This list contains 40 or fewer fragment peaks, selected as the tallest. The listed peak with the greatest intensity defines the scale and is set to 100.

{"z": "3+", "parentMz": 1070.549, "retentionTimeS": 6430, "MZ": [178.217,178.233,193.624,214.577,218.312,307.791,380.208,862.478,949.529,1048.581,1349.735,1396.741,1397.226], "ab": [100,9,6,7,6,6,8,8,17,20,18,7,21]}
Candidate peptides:
1. STTGAPSTTADSK(+114.04)LSNQVSTIVSLLSTLC(+57.02)R 0.60
2. other 0.40
Ion assignments: y7 = 862.478, y8 = 949.529, y9 = 1048.581, y12 = 1349.735, y25++ = 1396.741

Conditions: Species sampled: Homo sapiens. Sample details: strain: HEK293T; material: cells; extract: K-ε-GG ubiquitin remnant peptide enrichment. Protease for the digest: trypsin. The instrument in this experiment was Orbitrap Fusion Lumos; ions were fragmented by HCD.